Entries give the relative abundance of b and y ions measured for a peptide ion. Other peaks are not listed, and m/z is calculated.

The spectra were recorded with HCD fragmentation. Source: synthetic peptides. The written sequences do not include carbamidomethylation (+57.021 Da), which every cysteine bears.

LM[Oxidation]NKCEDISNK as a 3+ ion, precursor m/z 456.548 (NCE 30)
993.467 ... 7 y8
907.365 ... 9 b7
865.372 ... 19 y7
792.338 ... 3 b6
705.341 ... 25 y6
663.295 ... 4 b5
627.776 ... 18 y10 2+
576.299 ... 65 y5
554.259 ... 17 y9 2+
503.265 ... 5 b4
497.237 ... 11 y8 2+
461.272 ... 62 y4
454.186 ... 8 b7 2+
433.190 ... 4 y7 2+
396.673 ... 2 b6 2+
348.188 ... 100 y3
332.151 ... 4 b5 2+
261.156 ... 26 y2
261.127 ... 20 b2
252.136 ... 4 b4 2+
231.140 ... 2 y4 2+
147.113 ... 18 y1

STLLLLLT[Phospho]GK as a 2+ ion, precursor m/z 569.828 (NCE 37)
837.485 ... 52 y7
724.400 ... 100 y6
611.316 ... 72 y5
528.339 ... 11 b5
498.232 ... 14 y4
415.255 ... 43 b4
385.148 ... 26 y3
302.171 ... 88 b3
204.134 ... 47 y2
189.087 ... 99 b2
147.113 ... 25 y1

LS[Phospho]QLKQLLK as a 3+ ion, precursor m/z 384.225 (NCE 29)
778.386 ... 7 b6
742.519 ... 23 y6
629.434 ... 52 y5
501.340 ... 32 y4
435.792 ... 5 y7 2+
409.148 ... 6 b3
373.281 ... 24 y3
371.763 ... 7 y6 2+
315.221 ... 6 y5 2+
260.197 ... 44 y2
147.113 ... 100 y1

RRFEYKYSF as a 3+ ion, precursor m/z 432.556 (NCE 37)
880.479 ... 5 b6
752.384 ... 16 b5
589.320 ... 4 b4
565.791 ... 5 b8 2+
522.275 ... 6 b7 2+
440.743 ... 100 b6 2+
376.696 ... 13 b5 2+
313.210 ... 2 b2
295.164 ... 38 b4 2+
253.118 ... 19 y2
230.643 ... 1 b3 2+
166.086 ... 67 y1
157.108 ... 5 b2 2+

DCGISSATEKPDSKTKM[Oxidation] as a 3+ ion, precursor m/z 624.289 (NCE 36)
1180.588 ... 2 y10
1079.540 ... 2 y9
950.498 ... 6 y8
853.407 ... 2 b16 2+
822.403 ... 28 y7
798.401 ... 73 y15 2+
769.890 ... 19 y14 2+
713.348 ... 100 y13 2+
669.832 ... 24 y12 2+
626.316 ... 11 y11 2+
610.323 ... 9 y5
590.798 ... 9 y10 2+
573.758 ... 2 b11 2+
540.274 ... 1 y9 2+
533.202 ... 2 b5
523.291 ... 2 y4
475.752 ... 4 y8 2+
446.170 ... 5 b4
411.705 ... 5 y7 2+
395.196 ... 7 y3
333.086 ... 43 b3
294.148 ... 8 y2
276.065 ... 26 b2
166.053 ... 31 y1

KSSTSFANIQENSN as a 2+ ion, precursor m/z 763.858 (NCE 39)
1193.580 ... 5 b11
1064.537 ... 10 b10
936.479 ... 35 b9
823.394 ... 100 b8
709.352 ... 46 b7
638.314 ... 42 b6
591.237 ... 6 y5
491.246 ... 17 b5
468.743 ... 6 b9 2+
463.178 ... 4 y4
412.201 ... 4 b8 2+
404.214 ... 10 b4
334.136 ... 16 y3
303.166 ... 10 b3
220.093 ... 75 y2
216.134 ... 12 b2
133.061 ... 67 y1

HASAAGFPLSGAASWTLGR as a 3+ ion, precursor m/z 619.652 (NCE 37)
1215.648 ... 6 y12
1118.595 ... 14 y11
1005.511 ... 55 y10
996.490 ... 2 b11
918.479 ... 28 y9
861.458 ... 9 y8
852.436 ... 2 b9
790.421 ... 28 y7
719.383 ... 30 y6
710.373 ... 1 y14 2+
642.299 ... 100 b7
632.352 ... 16 y5
495.231 ... 38 b6
470.238 ... 3 b10 2+
446.272 ... 14 y4
438.210 ... 6 b5
426.722 ... 2 b9 2+
370.180 ... 19 b8 2+
367.172 ... 2 b4
345.224 ... 7 y3
321.653 ... 7 b7 2+
232.140 ... 7 y2
209.103 ... 13 b2
175.119 ... 10 y1

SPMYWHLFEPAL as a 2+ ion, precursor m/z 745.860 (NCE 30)
1359.619 ... 4 b11
1306.629 ... 3 y10
1191.529 ... 59 b9
1175.588 ... 4 y9
1062.487 ... 21 b8
1012.525 ... 4 y8
915.418 ... 27 b7
826.446 ... 5 y7
802.334 ... 15 b6
680.313 ... 5 b11 2+
665.275 ... 4 b5
644.795 ... 21 b10 2+
596.268 ... 19 b9 2+
531.747 ... 2 b8 2+
479.196 ... 8 b4
458.213 ... 5 b7 2+
429.234 ... 5 y4
401.671 ... 3 b6 2+
316.133 ... 6 b3
300.192 ... 100 y3
203.139 ... 18 y2
185.092 ... 15 b2
132.102 ... 8 y1

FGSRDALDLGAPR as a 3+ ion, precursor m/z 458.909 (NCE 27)
862.405 ... 51 b8
747.378 ... 11 b7
634.294 ... 16 b6
628.341 ... 29 y6
614.326 ... 21 y12 2+
585.815 ... 7 y11 2+
563.257 ... 3 b5
513.314 ... 26 y5
431.706 ... 18 b8 2+
400.230 ... 100 y4
374.193 ... 1 b7 2+
343.209 ... 9 y3
317.651 ... 2 b6 2+
272.172 ... 10 y2
257.161 ... 7 y5 2+
205.097 ... 3 b2
175.119 ... 5 y1

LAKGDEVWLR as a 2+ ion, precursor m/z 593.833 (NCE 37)
1073.574 ... 7 y9
1002.537 ... 20 y8
874.442 ... 100 y7
817.420 ... 16 y6
702.393 ... 34 y5
573.351 ... 19 y4
537.291 ... 7 y9 2+
501.772 ... 30 y8 2+
474.282 ... 13 y3
370.245 ... 3 b4
288.203 ... 13 y2
185.128 ... 6 b2
175.119 ... 35 y1

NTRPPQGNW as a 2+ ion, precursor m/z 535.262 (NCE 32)
955.474 ... 10 y8
865.427 ... 91 b8
854.427 ... 42 y7
751.385 ... 46 b7
698.326 ... 80 y6
694.363 ... 56 b6
601.273 ... 11 y5
566.305 ... 2 b5
469.252 ... 6 b4
433.217 ... 4 b8 2+
376.196 ... 4 b7 2+
376.162 ... 2 y3
372.199 ... 100 b3
347.685 ... 3 b6 2+
319.140 ... 14 y2
283.656 ... 2 b5 2+
216.098 ... 15 b2
205.097 ... 54 y1